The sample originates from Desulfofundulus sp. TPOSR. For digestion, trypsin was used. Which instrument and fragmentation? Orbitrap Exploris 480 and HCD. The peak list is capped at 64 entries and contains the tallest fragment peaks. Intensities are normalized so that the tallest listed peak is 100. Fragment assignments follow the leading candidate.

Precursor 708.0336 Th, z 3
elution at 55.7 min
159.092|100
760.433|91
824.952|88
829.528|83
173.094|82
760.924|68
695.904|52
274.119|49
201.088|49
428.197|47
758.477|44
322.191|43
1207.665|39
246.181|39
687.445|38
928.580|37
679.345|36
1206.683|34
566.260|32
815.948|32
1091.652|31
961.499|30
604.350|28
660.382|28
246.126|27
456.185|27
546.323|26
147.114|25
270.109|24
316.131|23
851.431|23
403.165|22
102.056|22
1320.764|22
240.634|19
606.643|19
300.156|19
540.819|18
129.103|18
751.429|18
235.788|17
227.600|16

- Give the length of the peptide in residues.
  19 residues in total.

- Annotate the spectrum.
  147.114 = y1 +K, 246.181 = y2 +V, 687.445 = y6, 758.477 = y7 +A, 829.528 = y8 +A, 928.580 = y9 +V, 1091.652 = y10 +Y, 546.323 = y10^2+, 1206.683 = y11 +D, 660.382 = y12^2+ +L, 695.904 = y13^2+ +A, 760.433 = y14^2+ +E, 824.952 = y15^2+ +E, 961.499 = y17^2+ +SW, 201.088 = b2 +EA, 129.103 = y1-H2O, 751.429 = y14-H2O^2+, 815.948 = y15-H2O^2+, 270.109 = b3-H2O, 456.185 = b4-H2O, 102.056 = a1, 173.094 = a2, 246.126 = internal SW-CO, 274.119 = internal SW, 300.156 = internal ALD, 316.131 = internal WE, 403.165 = internal SWE, 159.092 = imm. W

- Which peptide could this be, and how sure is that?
  EASWEEALDYVAAKLAEVK, very strong, 99%

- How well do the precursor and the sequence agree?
  Theory gives m/z 708.0283; the error is then +7.5 ppm.

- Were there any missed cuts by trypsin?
  1 (after K14).